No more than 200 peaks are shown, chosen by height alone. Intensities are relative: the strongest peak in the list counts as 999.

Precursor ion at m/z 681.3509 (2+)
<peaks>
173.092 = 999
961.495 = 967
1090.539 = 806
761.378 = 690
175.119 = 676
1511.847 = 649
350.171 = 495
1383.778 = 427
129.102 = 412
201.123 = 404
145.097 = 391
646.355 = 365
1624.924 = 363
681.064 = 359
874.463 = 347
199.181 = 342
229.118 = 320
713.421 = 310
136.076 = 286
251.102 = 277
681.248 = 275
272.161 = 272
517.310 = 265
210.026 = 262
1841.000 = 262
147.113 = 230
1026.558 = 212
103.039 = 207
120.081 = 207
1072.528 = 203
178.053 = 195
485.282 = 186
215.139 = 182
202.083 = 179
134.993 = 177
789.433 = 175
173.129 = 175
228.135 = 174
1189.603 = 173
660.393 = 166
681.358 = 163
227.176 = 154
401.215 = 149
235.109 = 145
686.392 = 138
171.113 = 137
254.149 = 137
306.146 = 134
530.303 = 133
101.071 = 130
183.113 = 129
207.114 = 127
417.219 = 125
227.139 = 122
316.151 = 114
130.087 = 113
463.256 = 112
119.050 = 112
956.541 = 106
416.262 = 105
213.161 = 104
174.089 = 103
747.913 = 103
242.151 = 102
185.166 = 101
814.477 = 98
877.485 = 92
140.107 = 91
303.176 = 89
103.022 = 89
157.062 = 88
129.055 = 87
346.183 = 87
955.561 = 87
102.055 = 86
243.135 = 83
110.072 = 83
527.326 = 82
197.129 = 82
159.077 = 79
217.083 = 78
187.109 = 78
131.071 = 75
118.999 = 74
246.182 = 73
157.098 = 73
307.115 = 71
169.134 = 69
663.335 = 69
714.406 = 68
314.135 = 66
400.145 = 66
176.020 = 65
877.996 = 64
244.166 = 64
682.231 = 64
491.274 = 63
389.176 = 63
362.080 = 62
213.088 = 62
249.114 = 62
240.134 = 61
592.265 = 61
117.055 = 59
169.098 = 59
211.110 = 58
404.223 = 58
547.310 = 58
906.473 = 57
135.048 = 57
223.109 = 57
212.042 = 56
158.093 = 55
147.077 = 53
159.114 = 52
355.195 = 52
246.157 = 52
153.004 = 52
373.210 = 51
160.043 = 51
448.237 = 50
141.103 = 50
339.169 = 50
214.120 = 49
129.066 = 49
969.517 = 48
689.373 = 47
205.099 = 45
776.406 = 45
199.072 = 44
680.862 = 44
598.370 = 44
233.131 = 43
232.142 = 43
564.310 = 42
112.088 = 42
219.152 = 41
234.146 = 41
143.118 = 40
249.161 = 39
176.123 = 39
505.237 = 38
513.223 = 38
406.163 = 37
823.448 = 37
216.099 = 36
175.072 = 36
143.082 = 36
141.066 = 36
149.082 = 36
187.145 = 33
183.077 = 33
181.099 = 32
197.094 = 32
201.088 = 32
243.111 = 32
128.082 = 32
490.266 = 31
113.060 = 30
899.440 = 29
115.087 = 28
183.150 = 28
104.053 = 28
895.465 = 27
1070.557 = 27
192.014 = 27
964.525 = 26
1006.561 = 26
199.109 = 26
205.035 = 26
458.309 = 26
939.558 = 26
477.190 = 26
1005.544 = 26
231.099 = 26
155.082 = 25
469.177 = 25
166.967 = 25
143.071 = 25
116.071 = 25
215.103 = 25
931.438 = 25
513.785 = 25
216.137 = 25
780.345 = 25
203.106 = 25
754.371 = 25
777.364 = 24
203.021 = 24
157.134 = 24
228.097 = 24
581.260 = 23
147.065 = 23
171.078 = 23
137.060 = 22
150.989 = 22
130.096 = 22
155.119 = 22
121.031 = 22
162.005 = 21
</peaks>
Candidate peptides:
#1 TAVESIDETLQR [almost certain, 99%]
Modifications: none | Precursor error: +2.8 ppm | Intensity explained: 30% | Cleavages seen: 10 of 11 | Stretches of unproven order: T1-A2
Assignments: y1 175.119 | y2 303.176 | y3 416.262 | y4 517.310 | y5 646.355 | y6 761.378 | y7 874.463 | y8 961.495 | y9 1090.539 | y10 1189.603 | b2 173.092 | b3 272.161 | y1-NH3 158.093 | y9-H2O 1072.528 | b2-H2O 155.082 | b3-H2O 254.149 | a2 145.097 | a3 244.166 | internal VES 316.151 | immonium Q 101.071 | immonium E 102.055 | immonium R-NH3 112.088 | y1 iso1 176.123

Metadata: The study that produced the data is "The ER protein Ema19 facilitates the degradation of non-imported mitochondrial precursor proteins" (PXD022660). Organisms in this study: Chlamydomonas reinhardtii and Saccharomyces cerevisiae. The sample: material: cell lysate; medium: full medium with 2% glucose; extract: GFP-Trap co-immunoprecipitation, on-bead tryptic digest. Protein cleavage by trypsin. Data were collected on Q Exactive HF. Fragment peaks have been charge-reduced to 1+ wherever their charge could be determined.